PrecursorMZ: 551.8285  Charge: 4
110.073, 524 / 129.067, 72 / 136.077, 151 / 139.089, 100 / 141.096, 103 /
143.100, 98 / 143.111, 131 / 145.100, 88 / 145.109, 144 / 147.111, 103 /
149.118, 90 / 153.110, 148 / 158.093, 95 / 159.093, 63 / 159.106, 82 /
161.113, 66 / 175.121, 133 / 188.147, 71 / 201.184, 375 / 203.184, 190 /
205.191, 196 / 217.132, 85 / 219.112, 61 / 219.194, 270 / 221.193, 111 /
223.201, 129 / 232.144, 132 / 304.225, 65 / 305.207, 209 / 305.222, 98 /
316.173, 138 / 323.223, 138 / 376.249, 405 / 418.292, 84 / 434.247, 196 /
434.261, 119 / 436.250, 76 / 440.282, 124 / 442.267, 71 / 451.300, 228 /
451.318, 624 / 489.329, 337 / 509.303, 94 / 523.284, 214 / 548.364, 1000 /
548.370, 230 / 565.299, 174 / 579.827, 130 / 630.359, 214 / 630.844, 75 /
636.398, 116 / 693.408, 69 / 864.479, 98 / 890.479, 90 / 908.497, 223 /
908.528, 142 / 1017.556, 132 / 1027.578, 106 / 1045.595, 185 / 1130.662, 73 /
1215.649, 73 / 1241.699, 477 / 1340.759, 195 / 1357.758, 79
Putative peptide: [+304.2054]-AIFGGGTHLTVLGQPK[+304.2054] - 50%; or [+304.2054]-ALFGGGTHLTVLGQPK[+304.2054] - 50%
The sequence fits with Ile and with Leu.
Marked peaks for the leading candidate:
y1	451.318
y2	548.370
b1	376.249
b2	489.329
b3	636.398
b7	908.528
b8²⁺	523.284
b9²⁺	579.827
b10²⁺	630.359
b8-H2O	1027.578
b10-H2O	1241.699
b11-H2O	1340.759
imm H	110.073

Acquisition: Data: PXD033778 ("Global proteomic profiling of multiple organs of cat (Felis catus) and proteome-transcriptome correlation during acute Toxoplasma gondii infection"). Organism: Felis catus. Cats were orally infected with Toxoplasma gondii PRU cysts or given PBS, and six organs were harvested on day 7 post-infection. iTRAQ 8-plex proteomics compared infected and control cats in each organ. Sample conditions: time: 7 days post-infection. Digest: trypsin. Instrument for these spectra: TripleTOF 5600.